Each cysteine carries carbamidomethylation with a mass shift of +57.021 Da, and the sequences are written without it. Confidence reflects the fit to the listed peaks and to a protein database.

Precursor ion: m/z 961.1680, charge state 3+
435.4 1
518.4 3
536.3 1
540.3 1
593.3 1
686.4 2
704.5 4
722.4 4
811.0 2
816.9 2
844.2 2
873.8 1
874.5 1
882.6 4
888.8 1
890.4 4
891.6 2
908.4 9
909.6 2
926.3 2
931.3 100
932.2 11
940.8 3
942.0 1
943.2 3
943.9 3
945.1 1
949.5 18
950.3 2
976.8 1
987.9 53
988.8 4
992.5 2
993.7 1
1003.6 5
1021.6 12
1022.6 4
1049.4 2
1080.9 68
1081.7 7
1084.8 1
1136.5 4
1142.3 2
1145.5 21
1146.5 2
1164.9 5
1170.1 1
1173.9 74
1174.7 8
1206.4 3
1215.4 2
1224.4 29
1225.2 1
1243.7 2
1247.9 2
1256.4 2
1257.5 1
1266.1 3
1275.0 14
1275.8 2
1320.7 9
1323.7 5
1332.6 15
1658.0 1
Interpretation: AFDTTGEWLPQETLDTIKEYLIAVK
Chance of being right: 0.90
Molecular formula: C133H205N29O42
Calculated monoisotopic mass: 2880.4797 Da
Mass error: +0.9 ppm
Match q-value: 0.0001
From protein: Isocitrate dehydrogenase [NADP] (icd, P65099)
Order not fixed by the main ion series: A1-F2, P10-K25
Peak annotations: b5-H2O+ (518.4), b7-H2O+ (704.5), b7+ (722.4), b8-H2O+ (890.4), b8-H2O+ iso1 (891.6), b8+ (908.4), b8+ iso1 (909.6), y16++ (931.3), y17++ (987.9), b9-H2O+ (1003.6), b9+ (1021.6), b9+ iso1 (1022.6), y18++ (1080.9), y19++ (1145.5), y20-H2O++ (1164.9), y20++ (1173.9), y21-H2O++ (1215.4), y21++ (1224.4), y22++ (1275.0), y23++ (1332.6)

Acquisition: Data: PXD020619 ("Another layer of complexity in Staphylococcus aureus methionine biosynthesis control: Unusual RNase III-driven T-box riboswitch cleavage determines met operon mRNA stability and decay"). The sample is from Staphylococcus aureus subsp. aureus str. Newman. The study examines how a T-box riboswitch and RNase III/RNase J-mediated RNA decay control the methionine biosynthesis operon metICFE-mdh in Staphylococcus aureus. For proteomics, bacteria grown in chemically defined medium without methionine were given methionine and sampled over time, both for label-free protein quantification and for protein half-life determination by a SILAC-style heavy/light arginine and lysine medium switch. Enzymatic digestion was performed using trypsin. Fragmentation | CID. Fragment masses are of low resolution, good to about 0.5 m/z.